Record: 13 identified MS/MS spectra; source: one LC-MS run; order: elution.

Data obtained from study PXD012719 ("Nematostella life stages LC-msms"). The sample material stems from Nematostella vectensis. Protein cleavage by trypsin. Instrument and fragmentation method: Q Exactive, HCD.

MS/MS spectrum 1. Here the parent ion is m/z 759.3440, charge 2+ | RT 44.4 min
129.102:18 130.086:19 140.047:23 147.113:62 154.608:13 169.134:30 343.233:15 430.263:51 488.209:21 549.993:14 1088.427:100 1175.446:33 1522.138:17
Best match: SREDGGQEGGDSPVK
Estimated probability: 90%
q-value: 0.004 | Observed mass: 1516.673 Da
Fragment matches:
| m/z | ion |
|---|---|
| 1088.43 | b11 |
| 147.11 | y1 |
| 430.26 | y4 |
| 1175.45 | b12 |
| 488.21 | b4 |
| 130.09 | y1-NH3 |
| 129.10 | y1-H2O |
| 343.23 | y3 |

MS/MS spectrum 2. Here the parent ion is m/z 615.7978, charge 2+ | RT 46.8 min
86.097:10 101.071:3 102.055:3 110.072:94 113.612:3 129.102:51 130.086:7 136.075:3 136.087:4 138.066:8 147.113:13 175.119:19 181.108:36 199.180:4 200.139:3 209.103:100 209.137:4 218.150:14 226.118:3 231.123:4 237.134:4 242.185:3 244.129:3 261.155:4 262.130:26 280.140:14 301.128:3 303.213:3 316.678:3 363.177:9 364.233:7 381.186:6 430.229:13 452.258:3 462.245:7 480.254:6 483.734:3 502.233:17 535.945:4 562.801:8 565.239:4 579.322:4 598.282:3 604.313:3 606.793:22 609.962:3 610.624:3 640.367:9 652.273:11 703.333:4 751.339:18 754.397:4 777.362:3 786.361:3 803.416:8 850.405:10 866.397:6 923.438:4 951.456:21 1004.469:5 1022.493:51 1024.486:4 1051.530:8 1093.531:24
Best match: HAATVVSSGMDR
Estimated probability: 99%
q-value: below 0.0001 | Observed mass: 1229.581 Da
Fragment matches:
| m/z | ion |
|---|---|
| 209.10 | b2 |
| 110.07 | immonium H |
| 1022.49 | y10 |
| 181.11 | a2 |
| 262.13 | b3-H2O |
| 1093.53 | y11 |
| 606.79 | parent-H2O++ |
| 951.46 | y9 |
| 175.12 | y1 |
| 751.34 | y7 |
| 280.14 | b3 |
| 652.27 | y6 |
| 850.41 | y8 |
| 363.18 | b4-H2O |
| 462.25 | b5-H2O |
| 381.19 | b4 |
| 480.25 | b5 |
| 579.32 | b6 |
| 565.24 | y5 |
| 923.44 | b10-H2O |
| 226.12 | internal-AAT-H2O |
| 244.13 | internal-AAT |
| 452.26 | a5 |

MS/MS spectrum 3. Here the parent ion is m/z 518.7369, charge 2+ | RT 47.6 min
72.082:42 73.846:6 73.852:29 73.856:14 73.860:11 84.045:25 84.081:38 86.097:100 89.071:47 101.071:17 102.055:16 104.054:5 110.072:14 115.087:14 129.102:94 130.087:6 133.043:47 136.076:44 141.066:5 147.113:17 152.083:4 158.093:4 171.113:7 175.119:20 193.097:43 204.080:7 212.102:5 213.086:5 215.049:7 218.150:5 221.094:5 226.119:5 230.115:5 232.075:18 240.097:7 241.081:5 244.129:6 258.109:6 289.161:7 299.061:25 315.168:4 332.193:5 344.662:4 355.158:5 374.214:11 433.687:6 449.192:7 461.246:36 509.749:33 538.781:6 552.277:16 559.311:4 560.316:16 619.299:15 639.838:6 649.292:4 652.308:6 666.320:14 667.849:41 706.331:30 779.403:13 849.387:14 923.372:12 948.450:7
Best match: LGC[Carbamidomethyl]SVAC[Carbamidomethyl]GGR
Estimated probability: 99%
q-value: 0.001 | Observed mass: 1035.459 Da
Fragment matches:
| m/z | ion |
|---|---|
| 86.10 | immonium L/I |
| 133.04 | immonium C(cam) |
| 72.08 | immonium V |
| 706.33 | y7 |
| 175.12 | y1 |
| 619.30 | y6 |
| 923.37 | y9 |
| 449.19 | y4 |
| 289.16 | y3 |
| 171.11 | b2 |
| 433.69 | y8++ |
| 158.09 | y1-NH3 |
| 344.66 | y7-H2O++ |
Another precursor seems to contribute: AC[Carbamidomethyl]EDKVC[Carbamidomethyl]EVSGAAR (3+), giving b2 232.08, y4 374.21, y5 461.25, y6 560.32, y8 849.39, y9 948.45

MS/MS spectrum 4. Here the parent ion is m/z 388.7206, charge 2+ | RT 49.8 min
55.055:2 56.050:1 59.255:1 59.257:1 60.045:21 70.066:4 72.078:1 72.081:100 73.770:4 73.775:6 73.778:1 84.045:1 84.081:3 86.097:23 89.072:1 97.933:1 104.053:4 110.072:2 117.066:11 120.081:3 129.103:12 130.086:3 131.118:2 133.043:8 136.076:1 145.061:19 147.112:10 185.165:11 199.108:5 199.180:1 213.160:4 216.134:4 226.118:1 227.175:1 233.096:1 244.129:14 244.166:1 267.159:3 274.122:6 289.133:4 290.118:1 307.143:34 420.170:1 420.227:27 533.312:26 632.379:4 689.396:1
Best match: SGVILC[Carbamidomethyl]K
Estimated probability: 99%
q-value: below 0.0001 | Observed mass: 775.427 Da
Fragment matches:
| m/z | ion |
|---|---|
| 72.08 | immonium V |
| 307.14 | y2 |
| 420.23 | y3 |
| 533.31 | y4 |
| 86.10 | immonium L/I |
| 60.05 | a1 |
| 145.06 | b2 |
| 244.13 | b3 |
| 129.10 | y1-H2O |
| 117.07 | a2 |
| 185.17 | internal-VI-CO |
| 147.11 | y1 |
| 133.04 | immonium C(cam) |
| 274.12 | internal-LC[Carbamidomethyl] |
| 289.13 | y2-H2O |
| 632.38 | y5 |
| 216.13 | a3 |
| 213.16 | internal-VI |
| 84.08 | immonium K-NH3 |
| 267.16 | y4++ |
| 130.09 | y1-NH3 |
| 290.12 | y2-NH3 |
| 227.18 | internal-IL |
| 199.18 | internal-IL-CO |
| 226.12 | b3-H2O |
| 689.40 | y6 |

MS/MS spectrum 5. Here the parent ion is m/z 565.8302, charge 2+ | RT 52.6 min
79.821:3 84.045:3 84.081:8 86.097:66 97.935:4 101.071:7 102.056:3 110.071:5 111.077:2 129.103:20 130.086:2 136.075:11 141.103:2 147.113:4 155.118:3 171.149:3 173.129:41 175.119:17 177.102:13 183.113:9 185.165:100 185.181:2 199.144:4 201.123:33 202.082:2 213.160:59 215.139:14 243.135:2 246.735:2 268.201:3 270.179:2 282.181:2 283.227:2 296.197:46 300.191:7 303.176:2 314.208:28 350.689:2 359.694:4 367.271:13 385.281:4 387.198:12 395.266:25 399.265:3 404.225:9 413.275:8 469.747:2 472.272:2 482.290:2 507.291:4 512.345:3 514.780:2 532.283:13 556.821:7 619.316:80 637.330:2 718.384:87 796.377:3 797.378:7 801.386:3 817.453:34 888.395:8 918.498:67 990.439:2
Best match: VLTVVSQTQR
Estimated probability: 99%
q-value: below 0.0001 | Observed mass: 1129.646 Da
Fragment matches:
| m/z | ion |
|---|---|
| 185.17 | a2 |
| 718.38 | y6 |
| 619.32 | y5 |
| 918.50 | y8 |
| 86.10 | immonium L/I |
| 213.16 | b2 |
| 296.20 | b3-H2O |
| 173.13 | internal-TV-CO |
| 817.45 | y7 |
| 201.12 | internal-TV |
| 314.21 | b3 |
| 395.27 | b4-H2O |
| 175.12 | y1 |
| 215.14 | internal-LT |
| 532.28 | y4 |
| 387.20 | y3-NH3 |
| 183.11 | internal-TV-H2O |
| 404.23 | y3 |
| 413.28 | b4 |
| 556.82 | parent-H2O++ |
| 101.07 | immonium Q |
| 300.19 | internal-TVV |
| 385.28 | a4 |
| 507.29 | y9-H2O++ |
| 359.69 | y6++ |
| 199.14 | internal-VV |
| 84.05 | immonium Q-NH3 |
| 171.15 | internal-VV-CO |
| 512.35 | b5 |
| 282.18 | internal-TVV-H2O |
| 350.69 | y6-H2O++ |
| 303.18 | y2 |

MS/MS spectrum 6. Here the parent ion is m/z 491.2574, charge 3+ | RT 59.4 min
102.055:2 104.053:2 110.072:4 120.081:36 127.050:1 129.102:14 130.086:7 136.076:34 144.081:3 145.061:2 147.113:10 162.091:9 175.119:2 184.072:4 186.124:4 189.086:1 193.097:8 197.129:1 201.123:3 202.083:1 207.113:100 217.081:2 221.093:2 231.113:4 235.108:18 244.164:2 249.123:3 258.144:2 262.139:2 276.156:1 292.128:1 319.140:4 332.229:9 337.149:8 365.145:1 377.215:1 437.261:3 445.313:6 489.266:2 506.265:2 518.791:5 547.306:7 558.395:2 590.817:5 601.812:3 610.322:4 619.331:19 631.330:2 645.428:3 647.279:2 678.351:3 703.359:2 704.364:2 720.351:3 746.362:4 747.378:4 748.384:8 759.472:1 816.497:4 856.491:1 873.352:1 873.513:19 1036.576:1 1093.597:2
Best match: SFGSGYGGNSLLGKK
Estimated probability: 99%
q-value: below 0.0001 | Observed mass: 1470.750 Da
Fragment matches:
| m/z | ion |
|---|---|
| 207.11 | a2 |
| 120.08 | immonium F |
| 136.08 | immonium Y |
| 619.33 | y13++ |
| 873.51 | y9 |
| 235.11 | b2 |
| 129.10 | y1-H2O |
| 147.11 | y1 |
| 332.23 | y3 |
| 193.10 | internal-GY-CO |
| 547.31 | y11++ |
| 130.09 | y1-NH3 |
| 445.31 | y4 |
| 518.79 | y10++ |
| 590.82 | y12++ |
| 186.12 | internal-GK |
| 184.07 | internal-NS-H2O |
| 816.50 | y8 |
| 610.32 | y13-H2O++ |
| 437.26 | y9++ |
| 645.43 | y6 |
| 201.12 | internal-SL |
| 145.06 | internal-GS |
| 558.40 | y5 |
| 1093.60 | y11 |
| 221.09 | internal-GY |
| 365.15 | internal-GSGY |
| 202.08 | internal-NS |
| 856.49 | y9-NH3 |
| 1036.58 | y10 |
| 127.05 | internal-GS-H2O |
| 759.47 | y7 |
| 292.13 | b3 |

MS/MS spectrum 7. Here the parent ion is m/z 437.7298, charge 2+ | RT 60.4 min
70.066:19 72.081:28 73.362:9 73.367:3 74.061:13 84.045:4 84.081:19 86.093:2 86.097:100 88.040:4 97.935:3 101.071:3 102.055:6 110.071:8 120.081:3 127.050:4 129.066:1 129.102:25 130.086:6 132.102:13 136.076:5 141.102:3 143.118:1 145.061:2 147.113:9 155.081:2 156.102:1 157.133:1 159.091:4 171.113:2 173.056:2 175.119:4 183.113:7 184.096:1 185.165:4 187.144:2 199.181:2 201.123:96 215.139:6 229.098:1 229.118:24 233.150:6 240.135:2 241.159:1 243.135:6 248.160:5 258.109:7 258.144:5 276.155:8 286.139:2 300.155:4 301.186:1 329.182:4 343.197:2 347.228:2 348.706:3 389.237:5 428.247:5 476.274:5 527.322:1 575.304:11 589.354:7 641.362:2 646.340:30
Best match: DLAGEIEK
Estimated probability: 95%
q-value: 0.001 | Observed mass: 873.445 Da
Fragment matches:
| m/z | ion |
|---|---|
| 86.10 | immonium L/I |
| 201.12 | a2 |
| 646.34 | y6 |
| 129.10 | y1-H2O |
| 229.12 | b2 |
| 84.08 | immonium K-NH3 |
| 575.30 | y5 |
| 147.11 | y1 |
| 276.16 | y2 |
| 258.11 | internal-AGE |
| 130.09 | y1-NH3 |
| 102.06 | immonium E |
| 243.14 | internal-EI |
| 215.14 | internal-EI-CO |
| 389.24 | y3 |
| 258.14 | y2-H2O |
| 300.16 | b3 |
| 84.05 | immonium E-H2O |
| 88.04 | a1 |
| 101.07 | internal-AG-CO |
| 129.07 | internal-AG |

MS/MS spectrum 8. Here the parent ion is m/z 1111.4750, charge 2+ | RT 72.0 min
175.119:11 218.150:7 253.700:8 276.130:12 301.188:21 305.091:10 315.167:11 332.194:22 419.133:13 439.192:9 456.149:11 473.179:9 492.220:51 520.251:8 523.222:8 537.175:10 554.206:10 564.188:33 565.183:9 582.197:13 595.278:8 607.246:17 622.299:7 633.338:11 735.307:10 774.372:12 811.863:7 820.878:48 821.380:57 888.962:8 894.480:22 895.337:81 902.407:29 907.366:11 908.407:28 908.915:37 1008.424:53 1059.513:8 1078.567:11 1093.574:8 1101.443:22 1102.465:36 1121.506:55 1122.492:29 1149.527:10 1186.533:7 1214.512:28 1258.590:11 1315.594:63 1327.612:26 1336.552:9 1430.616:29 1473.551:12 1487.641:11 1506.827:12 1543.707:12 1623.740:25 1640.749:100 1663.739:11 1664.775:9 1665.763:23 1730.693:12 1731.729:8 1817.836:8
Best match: GGSGC[Carbamidomethyl]YPLDGHLLC[Carbamidomethyl]QDC[Carbamidomethyl]NAK
Estimated probability: 99%
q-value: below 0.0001 | Observed mass: 2220.935 Da
Fragment matches:
| m/z | ion |
|---|---|
| 1640.75 | y14 |
| 895.34 | y7 |
| 1315.59 | y11 |
| 821.38 | y14++ M+1 |
| 1121.51 | y9 |
| 1008.42 | y8 |
| 492.22 | y4 |
| 820.88 | y14++ |
| 1102.47 | parent-H2O++ |
| 564.19 | b6-H2O |
| 902.41 | y15++ |
| 1430.62 | y12 |
| 1214.51 | b12 |
| 1327.61 | b13 |
| 1623.74 | y14-NH3 |
| 1101.44 | b11 |
| 332.19 | y3 |
| 607.25 | y5 |
| 582.20 | b6 |
| 419.13 | b5 |
| 1543.71 | y13 |
| 907.37 | b9 |
| 315.17 | y3-NH3 |
| 633.34 | internal-PLDGHL |
| 1487.64 | b14 |
| 735.31 | y6 |
| 554.21 | a6 |
| 305.09 | internal-SGC[Carbamidomethyl] |
| 520.25 | internal-PLDGH |
| 218.15 | y2 |
| 1186.53 | a12 |
| 811.86 | y14-H2O++ |

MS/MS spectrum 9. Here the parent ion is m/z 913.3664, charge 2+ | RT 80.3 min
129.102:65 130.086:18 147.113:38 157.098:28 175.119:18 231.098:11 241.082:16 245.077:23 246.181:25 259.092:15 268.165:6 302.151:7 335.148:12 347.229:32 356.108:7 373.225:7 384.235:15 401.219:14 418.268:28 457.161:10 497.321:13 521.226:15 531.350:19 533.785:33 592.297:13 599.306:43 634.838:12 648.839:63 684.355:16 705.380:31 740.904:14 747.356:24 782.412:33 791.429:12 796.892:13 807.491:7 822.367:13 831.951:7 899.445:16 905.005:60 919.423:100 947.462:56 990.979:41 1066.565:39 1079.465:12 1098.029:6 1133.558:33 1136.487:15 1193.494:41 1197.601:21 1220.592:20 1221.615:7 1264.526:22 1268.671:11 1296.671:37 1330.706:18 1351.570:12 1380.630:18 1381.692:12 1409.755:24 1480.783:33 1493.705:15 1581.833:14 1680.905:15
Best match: EDETSAGGC[Carbamidomethyl]PPGFWC[Carbamidomethyl]R
Estimated probability: 99%
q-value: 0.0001 | Observed mass: 1824.718 Da
Fragment matches:
| m/z | ion |
|---|---|
| 919.42 | y7 |
| 1193.49 | y10 |
| 245.08 | b2 |
| 1264.53 | y11 |
| 175.12 | y1 |
| 521.23 | y3 |
| 1136.49 | y9 |
| 822.37 | y6 |
| 1079.47 | y8 |
| 1351.57 | y12 |
| 335.15 | y2 |
| 457.16 | b4-H2O |
| 302.15 | internal-PGF |
| 356.11 | b3-H2O |

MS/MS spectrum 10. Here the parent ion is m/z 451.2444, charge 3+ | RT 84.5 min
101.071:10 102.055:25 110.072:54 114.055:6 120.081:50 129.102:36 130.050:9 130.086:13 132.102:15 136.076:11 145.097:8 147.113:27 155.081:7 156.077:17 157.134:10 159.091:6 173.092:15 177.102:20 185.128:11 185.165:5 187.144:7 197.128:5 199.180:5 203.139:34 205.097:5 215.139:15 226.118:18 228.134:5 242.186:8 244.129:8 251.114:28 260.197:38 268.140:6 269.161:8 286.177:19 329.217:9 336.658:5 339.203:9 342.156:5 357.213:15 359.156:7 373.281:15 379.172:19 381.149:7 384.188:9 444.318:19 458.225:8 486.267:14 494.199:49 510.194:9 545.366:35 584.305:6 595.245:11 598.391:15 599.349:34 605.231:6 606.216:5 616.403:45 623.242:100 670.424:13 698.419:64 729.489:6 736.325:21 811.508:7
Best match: [Acetyl]-AHQDELATAILK
Estimated probability: 99%
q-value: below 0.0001 | Observed mass: 1350.711 Da
Fragment matches:
| m/z | ion |
|---|---|
| 623.24 | b5 |
| 110.07 | immonium H |
| 494.20 | b4 |
| 616.40 | y6 |
| 260.20 | y2 |
| 129.10 | y1-H2O |
| 545.37 | y5 |
| 251.11 | b2 |
| 147.11 | y1 |
| 102.06 | immonium E |
| 736.33 | b6 |
| 286.18 | internal-LAT |
| 379.17 | b3 |
| 444.32 | y4 |
| 226.12 | internal-ATA-H2O |
| 598.39 | y6-H2O |
| 357.21 | internal-LATA |
| 173.09 | internal-AT |
| 373.28 | y3 |
| 130.09 | y1-NH3 |
| 185.13 | internal-LA |
| 595.25 | a5 |
| 157.13 | internal-LA-CO |
| 101.07 | immonium Q |
| 510.19 | internal-HQDE |
| 145.10 | internal-AT-CO |
| 242.19 | y2-H2O |
| 244.13 | internal-ATA |
| 187.14 | y3++ |
| 155.08 | internal-AT-H2O |
| 381.15 | internal-HQD |
| 114.06 | b1 |
| 729.49 | y7 |
| 605.23 | b5-H2O |
| 606.22 | b5-NH3 |

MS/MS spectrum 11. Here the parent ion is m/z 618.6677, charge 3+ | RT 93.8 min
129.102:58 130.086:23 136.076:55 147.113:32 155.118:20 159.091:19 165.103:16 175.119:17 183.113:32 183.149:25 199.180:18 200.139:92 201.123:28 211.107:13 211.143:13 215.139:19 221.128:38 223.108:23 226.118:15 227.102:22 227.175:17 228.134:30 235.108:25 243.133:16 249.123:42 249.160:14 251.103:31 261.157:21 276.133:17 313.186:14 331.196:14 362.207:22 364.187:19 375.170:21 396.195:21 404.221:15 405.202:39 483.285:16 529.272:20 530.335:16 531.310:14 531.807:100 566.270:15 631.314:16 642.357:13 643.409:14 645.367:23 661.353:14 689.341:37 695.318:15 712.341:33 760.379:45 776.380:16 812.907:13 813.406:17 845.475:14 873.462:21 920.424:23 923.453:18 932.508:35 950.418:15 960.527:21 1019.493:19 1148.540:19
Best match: QVHAFEPLSSDLAQIAK
Estimated probability: 90%
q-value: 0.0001 | Observed mass: 1852.981 Da
Fragment matches:
| m/z | ion |
|---|---|
| 200.14 | a2 |
| 129.10 | y1-H2O |
| 405.20 | b7++ |
| 689.34 | b13-H2O++ |
| 932.51 | y9 |
| 712.34 | b6 |
| 147.11 | y1 |
| 228.13 | b2 |
| 201.12 | y2-NH3 |
| 130.09 | y1-NH3 |
| 396.20 | b7-H2O++ |
| 530.34 | y5 |
| 566.27 | b5-NH3 |
| 695.32 | b6-NH3 |
| 845.48 | y8 |
| 643.41 | y6 |
| 313.19 | internal-LAQ |
| 211.11 | b2-NH3 |

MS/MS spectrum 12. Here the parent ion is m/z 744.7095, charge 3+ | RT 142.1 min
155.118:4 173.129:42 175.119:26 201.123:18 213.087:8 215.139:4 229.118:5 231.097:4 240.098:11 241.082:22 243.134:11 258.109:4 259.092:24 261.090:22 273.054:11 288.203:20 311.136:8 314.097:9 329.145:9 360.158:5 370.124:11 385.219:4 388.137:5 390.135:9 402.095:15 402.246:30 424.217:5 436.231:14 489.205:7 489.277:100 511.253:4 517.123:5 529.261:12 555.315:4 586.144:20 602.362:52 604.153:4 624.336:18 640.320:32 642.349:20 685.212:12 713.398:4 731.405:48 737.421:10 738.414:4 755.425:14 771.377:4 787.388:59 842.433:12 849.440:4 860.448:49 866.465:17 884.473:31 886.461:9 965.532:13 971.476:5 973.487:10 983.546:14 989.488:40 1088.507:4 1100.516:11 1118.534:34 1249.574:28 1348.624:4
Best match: TVEQALLEVMEEEELSNLR
Estimated probability: 99%
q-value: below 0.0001 | Observed mass: 2231.107 Da
Fragment matches:
| m/z | ion |
|---|---|
| 489.28 | y4 |
| 602.36 | y5 |
| 860.45 | y7 |
| 731.41 | y6 |
| 173.13 | a2 |
| 989.49 | y8 |
| 1118.53 | y9 |
| 884.47 | b8 |
| 402.25 | y3 |
| 1249.57 | y10 |
| 175.12 | y1 |
| 259.09 | internal-EE |
| 261.09 | internal-ME |
| 241.08 | internal-EE-H2O |
| 288.20 | y2 |
| 642.35 | b6 |
| 201.12 | b2 |
| 624.34 | b6-H2O |
| 866.47 | b8-H2O |
| 983.55 | b9 |
| 755.43 | b7 |
| 965.53 | b9-H2O |
| 529.26 | b5 |
| 842.43 | y7-H2O |
| 240.10 | internal-EQ-H2O |
| 243.13 | internal-LE |
| 370.12 | internal-EEE-H2O |
| 1100.52 | y9-H2O |
| 737.42 | b7-H2O |
| 329.15 | internal-EQA |
| 390.14 | internal-MEE |
| 311.14 | internal-EQA-H2O |
| 489.21 | internal-EVME |
| 971.48 | y8-H2O |
| 388.14 | internal-EEE |
| 360.16 | internal-EVM |
| 229.12 | internal-VE |
| 258.11 | internal-EQ |
| 215.14 | internal-LE-CO |
| 231.10 | internal-EE-CO |
| 511.25 | b5-H2O |
| 713.40 | y6-H2O |
| 385.22 | y3-NH3 |

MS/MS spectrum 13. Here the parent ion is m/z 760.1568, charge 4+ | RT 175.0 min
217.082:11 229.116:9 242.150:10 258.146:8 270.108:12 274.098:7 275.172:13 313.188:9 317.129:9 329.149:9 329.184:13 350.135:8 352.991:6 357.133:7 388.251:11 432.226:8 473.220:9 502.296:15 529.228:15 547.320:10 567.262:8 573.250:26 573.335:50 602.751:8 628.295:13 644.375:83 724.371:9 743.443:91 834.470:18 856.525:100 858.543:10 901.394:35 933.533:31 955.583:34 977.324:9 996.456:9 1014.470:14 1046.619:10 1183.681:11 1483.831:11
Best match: DTAEGVAQELVSAGLIDGQDLVIVAANLQK
Estimated probability: 90%
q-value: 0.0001 | Observed mass: 3036.598 Da
Fragment matches:
| m/z | ion |
|---|---|
| 856.53 | y8 |
| 743.44 | y7 |
| 644.38 | y6 |
| 573.34 | y5 |
| 901.39 | b9 |
| 955.58 | y9 |
| 573.25 | b6 |
| 502.30 | y4 |
| 1014.47 | b10 |
| 275.17 | y2 |
| 329.18 | internal-SAGL |
| 270.11 | b3-H2O |
| 1483.83 | y14 |
| 388.25 | y3 |
| 217.08 | b2 |
| 242.15 | internal-LQ |
| 996.46 | b10-H2O |
| 229.12 | internal-ID |
| 258.15 | y2-NH3 |